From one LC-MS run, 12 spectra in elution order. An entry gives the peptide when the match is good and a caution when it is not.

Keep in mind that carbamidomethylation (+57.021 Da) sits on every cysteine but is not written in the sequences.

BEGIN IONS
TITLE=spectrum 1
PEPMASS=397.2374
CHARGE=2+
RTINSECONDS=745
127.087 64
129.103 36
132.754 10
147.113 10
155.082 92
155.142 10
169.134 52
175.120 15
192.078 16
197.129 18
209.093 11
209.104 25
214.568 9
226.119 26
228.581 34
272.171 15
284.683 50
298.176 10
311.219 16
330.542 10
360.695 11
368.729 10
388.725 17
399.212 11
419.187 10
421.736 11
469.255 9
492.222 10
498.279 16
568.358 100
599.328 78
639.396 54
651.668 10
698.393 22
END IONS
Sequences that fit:
1. GPAPARPK - high
Marked peaks: 127.09: a2+; 129.10: y1-H2O+; 147.11: y1+; 155.08: b2+; 226.12: b3+; 284.68: y5++; 368.73: y7++; 388.73: parent-NH3++; 568.36: y5+; 639.40: y6+

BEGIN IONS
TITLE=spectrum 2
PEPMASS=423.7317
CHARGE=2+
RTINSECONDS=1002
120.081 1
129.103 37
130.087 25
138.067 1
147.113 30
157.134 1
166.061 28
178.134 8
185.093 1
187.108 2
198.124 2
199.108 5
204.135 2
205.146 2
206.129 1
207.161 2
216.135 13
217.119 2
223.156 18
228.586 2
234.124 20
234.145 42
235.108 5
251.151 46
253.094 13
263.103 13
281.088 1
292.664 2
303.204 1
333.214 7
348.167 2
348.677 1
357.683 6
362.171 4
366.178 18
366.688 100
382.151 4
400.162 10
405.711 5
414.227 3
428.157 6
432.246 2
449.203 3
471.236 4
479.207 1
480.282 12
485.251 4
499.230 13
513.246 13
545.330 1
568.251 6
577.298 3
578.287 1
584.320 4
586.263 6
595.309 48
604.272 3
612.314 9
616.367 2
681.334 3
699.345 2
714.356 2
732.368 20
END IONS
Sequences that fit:
1. ETAIEVGK - high
Marked peaks: 129.10: y1-H2O+; 130.09: y1-NH3+; 147.11: y1+; 187.11: y2-NH3+; 204.14: y2+; 303.20: y3+; 432.25: y4+; 545.33: y5+; 616.37: y6+
Another precursor seems to contribute: LHDFVSK [z=2] - 234.15: y2+; 251.15: b2+; 333.21: y3+; 366.18: b3+; 480.28: y4+; 513.25: b4+; 595.31: y5+; 612.31: b5+; 699.35: b6+; 732.37: y6+

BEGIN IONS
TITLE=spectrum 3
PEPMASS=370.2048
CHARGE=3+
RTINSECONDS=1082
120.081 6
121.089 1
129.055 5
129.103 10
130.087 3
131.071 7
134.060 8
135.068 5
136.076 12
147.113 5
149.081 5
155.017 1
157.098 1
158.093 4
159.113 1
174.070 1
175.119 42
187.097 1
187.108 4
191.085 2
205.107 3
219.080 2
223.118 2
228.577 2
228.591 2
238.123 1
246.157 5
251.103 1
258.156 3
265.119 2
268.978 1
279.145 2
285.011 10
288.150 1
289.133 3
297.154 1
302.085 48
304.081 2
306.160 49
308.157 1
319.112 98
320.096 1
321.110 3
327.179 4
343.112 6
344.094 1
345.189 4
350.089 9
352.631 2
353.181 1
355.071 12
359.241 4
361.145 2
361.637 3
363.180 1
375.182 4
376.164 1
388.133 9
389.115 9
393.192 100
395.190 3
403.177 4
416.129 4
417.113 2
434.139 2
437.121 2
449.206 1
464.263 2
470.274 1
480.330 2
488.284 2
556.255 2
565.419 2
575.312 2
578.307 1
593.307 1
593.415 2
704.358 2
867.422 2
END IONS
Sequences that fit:
1. IKYESEIAR - high
Marked peaks: 136.08: imm Y; 158.09: y1-NH3+; 175.12: y1+; 246.16: y2+; 359.24: y3+; 470.27: y4-H2O+; 488.28: y4+; 575.31: y5+; 704.36: y6+; 867.42: y7+

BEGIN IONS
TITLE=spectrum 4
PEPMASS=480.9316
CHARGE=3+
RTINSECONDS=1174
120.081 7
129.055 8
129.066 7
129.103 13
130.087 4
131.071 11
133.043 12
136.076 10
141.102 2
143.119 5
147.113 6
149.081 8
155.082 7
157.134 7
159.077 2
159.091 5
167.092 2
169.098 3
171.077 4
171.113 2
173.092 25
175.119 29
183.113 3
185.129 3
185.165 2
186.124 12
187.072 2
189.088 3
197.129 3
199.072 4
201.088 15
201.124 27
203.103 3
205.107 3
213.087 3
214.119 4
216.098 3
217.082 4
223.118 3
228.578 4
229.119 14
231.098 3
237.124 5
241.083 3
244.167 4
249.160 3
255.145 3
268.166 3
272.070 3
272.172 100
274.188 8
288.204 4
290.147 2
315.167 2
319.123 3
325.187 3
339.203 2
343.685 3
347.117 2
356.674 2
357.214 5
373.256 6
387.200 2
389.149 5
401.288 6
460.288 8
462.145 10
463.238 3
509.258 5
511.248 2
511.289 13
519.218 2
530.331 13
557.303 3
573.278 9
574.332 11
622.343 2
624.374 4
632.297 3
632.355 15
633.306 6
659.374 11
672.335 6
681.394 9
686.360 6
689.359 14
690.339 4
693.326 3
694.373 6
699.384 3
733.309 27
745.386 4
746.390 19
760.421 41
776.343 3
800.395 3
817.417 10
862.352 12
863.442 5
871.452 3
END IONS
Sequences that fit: not identified

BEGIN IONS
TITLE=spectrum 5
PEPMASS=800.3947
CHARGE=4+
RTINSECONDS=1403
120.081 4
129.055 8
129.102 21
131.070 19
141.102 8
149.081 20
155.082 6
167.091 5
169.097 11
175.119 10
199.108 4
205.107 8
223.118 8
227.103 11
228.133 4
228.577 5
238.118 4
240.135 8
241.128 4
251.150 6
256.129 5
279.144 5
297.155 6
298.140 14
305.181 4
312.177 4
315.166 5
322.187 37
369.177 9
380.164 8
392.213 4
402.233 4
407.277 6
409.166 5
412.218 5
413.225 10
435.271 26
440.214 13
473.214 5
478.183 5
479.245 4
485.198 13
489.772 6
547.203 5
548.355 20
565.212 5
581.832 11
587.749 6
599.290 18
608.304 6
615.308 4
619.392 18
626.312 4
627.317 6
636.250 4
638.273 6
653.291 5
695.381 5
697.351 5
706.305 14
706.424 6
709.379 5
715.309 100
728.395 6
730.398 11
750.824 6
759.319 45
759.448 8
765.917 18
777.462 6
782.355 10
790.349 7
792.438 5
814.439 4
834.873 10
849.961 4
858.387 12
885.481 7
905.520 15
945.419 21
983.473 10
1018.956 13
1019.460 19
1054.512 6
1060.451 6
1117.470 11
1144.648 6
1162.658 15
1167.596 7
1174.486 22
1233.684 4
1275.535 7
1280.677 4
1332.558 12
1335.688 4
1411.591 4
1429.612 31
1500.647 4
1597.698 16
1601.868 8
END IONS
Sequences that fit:
1. LAHLLASAQKEPEAAAPAPGTGGDSVCGETHR - very high
Marked peaks: 141.10: internal AP-CO; 155.08: internal PG; 169.10: internal AP; 175.12: y1+; 199.11: internal EP-CO; 227.10: internal EP; 238.12: internal PGT-H2O; 240.14: internal AAP; 251.15: internal HL; 256.13: internal PGT; 298.14: internal PEA; 312.18: y2+; 322.19: b3+; 369.18: internal PEAA; 380.16: y6++; 407.28: a4+; 413.23: y3+; 435.27: b4+; 440.21: internal PEAAA; 473.21: y8++; 485.20: internal PGTGGD; 548.36: b5+; 581.83: b11++; 587.75: y11++; 599.29: y5+; 619.39: b6+; 638.27: y12++; 706.31: y14-H2O++; 706.42: b7+; 715.31: y14++; 730.40: b14++; 750.82: y15++; 759.32: y6+; 759.45: b8-H2O+; 765.92: b15++; 777.46: b8+; 790.35: y16-H2O++; 834.87: y17++; 849.96: b17++; 858.39: y7+; 885.48: b18++; 905.52: b9+; 945.42: y8+; 1018.96: y21++; 1019.46: y21++ isotope; 1060.45: y9+; 1117.47: y10+; 1144.65: b11-H2O+; 1162.66: b11+; 1174.49: y11+; 1275.54: y12+; 1332.56: y13+; 1411.59: y14-H2O+; 1429.61: y14+; 1500.65: y15+; 1597.70: y16+; 1601.87: b16+

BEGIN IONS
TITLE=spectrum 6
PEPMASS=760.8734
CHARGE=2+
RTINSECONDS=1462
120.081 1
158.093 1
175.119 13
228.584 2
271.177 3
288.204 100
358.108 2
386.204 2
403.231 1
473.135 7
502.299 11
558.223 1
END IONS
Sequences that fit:
1. FQVEHFSQEELK - low
Marked peaks: 120.08: imm F

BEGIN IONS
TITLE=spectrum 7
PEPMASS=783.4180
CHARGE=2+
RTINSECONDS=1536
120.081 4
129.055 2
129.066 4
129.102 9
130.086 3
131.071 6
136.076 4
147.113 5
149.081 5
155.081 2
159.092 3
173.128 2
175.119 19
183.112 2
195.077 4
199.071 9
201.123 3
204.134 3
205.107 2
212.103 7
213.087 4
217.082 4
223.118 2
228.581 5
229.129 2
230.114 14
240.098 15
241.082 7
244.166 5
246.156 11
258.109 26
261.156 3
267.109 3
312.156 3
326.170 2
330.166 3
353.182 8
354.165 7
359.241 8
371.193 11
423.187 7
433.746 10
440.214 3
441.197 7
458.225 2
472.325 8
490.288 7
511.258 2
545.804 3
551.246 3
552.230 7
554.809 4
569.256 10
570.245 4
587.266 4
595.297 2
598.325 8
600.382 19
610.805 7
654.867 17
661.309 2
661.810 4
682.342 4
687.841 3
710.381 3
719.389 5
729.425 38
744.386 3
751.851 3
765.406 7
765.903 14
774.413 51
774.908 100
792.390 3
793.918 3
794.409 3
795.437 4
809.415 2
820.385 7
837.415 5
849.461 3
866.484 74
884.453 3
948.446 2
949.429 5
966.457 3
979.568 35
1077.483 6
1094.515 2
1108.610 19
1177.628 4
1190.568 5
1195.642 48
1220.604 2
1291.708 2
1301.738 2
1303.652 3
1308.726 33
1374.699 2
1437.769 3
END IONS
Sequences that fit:
1. QELSELHEQLLAR - very high
Marked peaks: 173.13: internal LS-CO; 175.12: y1+; 183.11: internal LS-H2O; 199.07: internal SE-H2O; 201.12: internal LS; 217.08: internal SE; 229.13: y2-NH3+; 230.11: a2+; 240.10: b2-H2O+; 241.08: b2-NH3+; 246.16: y2+; 258.11: b2+; 267.11: internal HE; 312.16: internal ELS-H2O; 330.17: internal ELS; 353.18: b3-H2O+; 354.17: b3-NH3+; 359.24: y3+; 371.19: b3+; 433.75: y7++; 440.21: b4-H2O+; 441.20: b4-NH3+; 458.23: b4+; 472.33: y4+; 490.29: y8++; 545.80: y9-H2O++; 554.81: y9++; 569.26: b5-H2O+; 570.25: b5-NH3+; 587.27: b5+; 595.30: b10-H2O++; 598.33: y10++; 600.38: y5+; 654.87: y11++; 682.34: b6-H2O+; 710.38: y12-H2O++; 719.39: y12++; 729.43: y6+; 774.41: parent-H2O++; 774.91: parent-NH3++; 809.42: a7+; 820.39: b7-NH3+; 837.42: b7+; 849.46: y7-NH3+; 866.48: y7+; 948.45: b8-H2O+; 949.43: b8-NH3+; 966.46: b8+; 979.57: y8+; 1077.48: b9-NH3+; 1094.52: b9+; 1108.61: y9+; 1177.63: y10-H2O+; 1190.57: b10-NH3+; 1195.64: y10+; 1291.71: y11-NH3+; 1303.65: b11-NH3+; 1308.73: y11+; 1374.70: b12-NH3+; 1437.77: y12+

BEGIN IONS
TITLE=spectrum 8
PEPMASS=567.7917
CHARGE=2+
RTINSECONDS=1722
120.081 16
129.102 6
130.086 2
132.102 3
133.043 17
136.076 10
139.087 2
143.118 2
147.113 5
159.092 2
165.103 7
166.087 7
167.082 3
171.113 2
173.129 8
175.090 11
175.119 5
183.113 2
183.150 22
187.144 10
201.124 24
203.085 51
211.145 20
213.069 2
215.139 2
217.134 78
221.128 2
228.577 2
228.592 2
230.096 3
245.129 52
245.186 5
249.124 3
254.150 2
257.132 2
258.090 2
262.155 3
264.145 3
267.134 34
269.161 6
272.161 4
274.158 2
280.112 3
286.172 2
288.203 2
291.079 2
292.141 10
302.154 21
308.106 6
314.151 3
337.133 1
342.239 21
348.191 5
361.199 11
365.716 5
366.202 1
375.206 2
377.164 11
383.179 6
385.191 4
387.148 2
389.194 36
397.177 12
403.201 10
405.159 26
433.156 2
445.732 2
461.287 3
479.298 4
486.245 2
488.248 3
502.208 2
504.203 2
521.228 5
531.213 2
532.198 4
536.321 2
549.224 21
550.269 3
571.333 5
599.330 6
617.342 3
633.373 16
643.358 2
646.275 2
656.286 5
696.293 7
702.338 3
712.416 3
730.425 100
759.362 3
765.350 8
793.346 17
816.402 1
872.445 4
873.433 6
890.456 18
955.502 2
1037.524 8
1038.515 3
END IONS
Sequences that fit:
1. PFCPPGHPLL - high
Marked peaks: 120.08: imm F; 132.10: y1+; 133.04: imm C(cam); 183.15: internal PL-CO; 211.15: internal PL; 217.13: a2+; 230.10: internal CP-CO; 245.13: b2+; 245.19: y2+; 258.09: internal CP; 280.11: internal FC-CO; 292.14: internal PGH; 308.11: internal FC; 342.24: y3+; 365.72: y7++; 377.16: a3+; 387.15: b3-H2O+; 389.19: internal PPGH; 397.18: b7++; 405.16: b3+; 445.73: y8++; 461.29: y4-H2O+; 479.30: y4+; 486.25: internal PPGHP; 502.21: b4+; 536.32: y5+; 599.33: internal PPGHPL; 633.37: y6+; 656.29: b6+; 730.43: y7+; 765.35: a7+; 793.35: b7+; 890.46: y8+; 1037.52: y9+

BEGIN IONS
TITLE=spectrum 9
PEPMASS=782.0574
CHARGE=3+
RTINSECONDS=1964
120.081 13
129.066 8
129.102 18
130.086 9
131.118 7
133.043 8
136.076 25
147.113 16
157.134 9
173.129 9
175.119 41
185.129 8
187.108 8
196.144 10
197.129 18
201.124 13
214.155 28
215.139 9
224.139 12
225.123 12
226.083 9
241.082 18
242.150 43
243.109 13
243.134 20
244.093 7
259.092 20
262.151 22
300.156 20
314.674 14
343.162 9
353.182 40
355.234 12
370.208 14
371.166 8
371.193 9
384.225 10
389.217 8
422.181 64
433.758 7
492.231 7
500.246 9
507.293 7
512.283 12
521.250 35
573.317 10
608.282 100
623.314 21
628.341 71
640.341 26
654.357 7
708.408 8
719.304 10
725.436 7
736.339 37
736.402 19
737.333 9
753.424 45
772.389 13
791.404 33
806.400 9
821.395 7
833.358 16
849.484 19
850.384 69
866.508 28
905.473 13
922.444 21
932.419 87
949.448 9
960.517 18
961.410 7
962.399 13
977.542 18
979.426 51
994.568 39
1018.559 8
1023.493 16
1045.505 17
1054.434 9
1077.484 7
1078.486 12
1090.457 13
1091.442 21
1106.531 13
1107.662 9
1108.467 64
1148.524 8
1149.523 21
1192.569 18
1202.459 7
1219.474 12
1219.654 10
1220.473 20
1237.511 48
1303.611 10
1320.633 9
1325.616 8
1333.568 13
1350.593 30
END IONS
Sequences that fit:
1. VGLNQQLLQLEEENQSVCSR - very high
Marked peaks: 129.10: a2+; 133.04: imm C(cam); 175.12: y1+; 187.11: internal SV; 214.16: internal QL-CO; 215.14: internal LE-CO; 225.12: internal LE-H2O; 226.08: internal EN-H2O; 241.08: internal EE-H2O; 242.15: internal QL; 243.11: internal NQ; 243.13: internal LE; 244.09: internal EN; 259.09: internal EE; 262.15: y2+; 353.18: internal QLE-H2O; 355.23: internal QLL; 370.21: internal QQL; 371.17: internal NQQ; 371.19: internal QLE; 384.23: b4+; 422.18: y3+; 512.28: b5+; 521.25: y4+; 608.28: y5+; 623.31: b6-NH3+; 640.34: b6+; 736.34: y6+; 736.40: b7-NH3+; 753.42: b7+; 833.36: y7-NH3+; 849.48: b8-NH3+; 850.38: y7+; 866.51: b8+; 961.41: y8-H2O+; 962.40: y8-NH3+; 977.54: b9-NH3+; 979.43: y8+; 994.57: b9+; 1090.46: y9-H2O+; 1091.44: y9-NH3+; 1107.66: b10+; 1108.47: y9+; 1237.51: y10+; 1333.57: y11-NH3+; 1350.59: y11+

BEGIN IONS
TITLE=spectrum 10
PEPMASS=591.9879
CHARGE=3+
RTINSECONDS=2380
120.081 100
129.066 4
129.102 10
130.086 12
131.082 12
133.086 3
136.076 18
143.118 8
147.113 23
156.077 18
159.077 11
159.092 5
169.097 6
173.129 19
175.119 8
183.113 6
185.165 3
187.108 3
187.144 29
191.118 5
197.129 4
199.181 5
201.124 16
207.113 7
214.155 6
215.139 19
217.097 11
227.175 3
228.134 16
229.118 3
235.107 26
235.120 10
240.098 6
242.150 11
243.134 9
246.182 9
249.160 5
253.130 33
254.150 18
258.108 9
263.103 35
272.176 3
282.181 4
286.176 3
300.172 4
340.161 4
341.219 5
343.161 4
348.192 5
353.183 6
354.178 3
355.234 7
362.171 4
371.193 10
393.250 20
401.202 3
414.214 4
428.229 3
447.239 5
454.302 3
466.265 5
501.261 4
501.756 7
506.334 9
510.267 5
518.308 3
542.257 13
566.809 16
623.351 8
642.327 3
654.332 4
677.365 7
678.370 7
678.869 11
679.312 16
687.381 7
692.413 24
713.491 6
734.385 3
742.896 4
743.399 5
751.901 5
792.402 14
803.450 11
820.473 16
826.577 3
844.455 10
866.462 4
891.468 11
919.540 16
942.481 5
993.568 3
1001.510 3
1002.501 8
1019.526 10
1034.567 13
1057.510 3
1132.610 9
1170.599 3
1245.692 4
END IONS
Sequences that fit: unassigned

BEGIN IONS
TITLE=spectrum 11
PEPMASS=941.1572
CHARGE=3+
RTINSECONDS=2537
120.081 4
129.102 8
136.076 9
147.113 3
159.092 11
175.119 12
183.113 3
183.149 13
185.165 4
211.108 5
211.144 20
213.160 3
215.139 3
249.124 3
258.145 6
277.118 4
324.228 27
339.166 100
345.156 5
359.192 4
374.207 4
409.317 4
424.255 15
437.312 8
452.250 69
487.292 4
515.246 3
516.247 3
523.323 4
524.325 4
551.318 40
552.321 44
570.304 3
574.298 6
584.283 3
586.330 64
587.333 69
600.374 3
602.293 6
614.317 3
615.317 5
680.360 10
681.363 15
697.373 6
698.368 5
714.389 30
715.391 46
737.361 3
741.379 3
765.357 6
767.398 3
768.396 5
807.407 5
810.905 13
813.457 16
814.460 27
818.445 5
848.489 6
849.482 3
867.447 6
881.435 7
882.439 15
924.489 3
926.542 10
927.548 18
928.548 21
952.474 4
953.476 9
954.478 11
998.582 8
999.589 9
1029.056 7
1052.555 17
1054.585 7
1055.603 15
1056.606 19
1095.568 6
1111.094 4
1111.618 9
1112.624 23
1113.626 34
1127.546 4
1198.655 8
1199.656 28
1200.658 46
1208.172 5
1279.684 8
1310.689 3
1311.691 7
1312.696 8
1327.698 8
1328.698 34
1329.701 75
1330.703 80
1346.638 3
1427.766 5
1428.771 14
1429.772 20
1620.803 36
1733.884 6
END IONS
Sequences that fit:
1. SGITGWYPIILPEDGGLPHGLELMQK - high
Marked peaks: 129.10: y1-H2O+; 136.08: imm Y; 147.11: y1+; 159.09: imm W; 258.15: b3+; 359.19: b4+; 574.30: a6+; 584.28: b6-H2O+; 602.29: b6+; 737.36: a7+; 765.36: b7+; 810.91: y15++; 818.45: y7+; 867.45: y16++; 1029.06: y19++; 1052.56: y9+; 1279.68: y12+; 1330.70: y24-NH3++; 1427.77: b13+; 1620.80: y15+; 1733.88: y16+

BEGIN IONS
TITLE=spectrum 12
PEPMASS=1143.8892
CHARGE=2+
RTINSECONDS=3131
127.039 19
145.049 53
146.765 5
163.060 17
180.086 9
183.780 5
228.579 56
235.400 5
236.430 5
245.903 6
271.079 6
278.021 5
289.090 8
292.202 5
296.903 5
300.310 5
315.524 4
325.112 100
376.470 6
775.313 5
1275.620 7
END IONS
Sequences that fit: unidentified

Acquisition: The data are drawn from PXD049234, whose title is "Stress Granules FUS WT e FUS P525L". Origin (species): Homo sapiens. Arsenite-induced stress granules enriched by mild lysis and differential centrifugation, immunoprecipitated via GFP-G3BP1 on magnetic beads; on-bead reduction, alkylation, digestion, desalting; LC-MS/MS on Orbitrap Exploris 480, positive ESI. Conditions of this sample: material: stress granule immunoprecipitate; genotype: FUS P525L; treatment: anti-GFP pull-down (GFP-G3BP1); stress: sodium arsenite 0.5 mM. Proteolytic enzyme: trypsin. Recorded with HCD fragmentation (instrument: Orbitrap Exploris 480).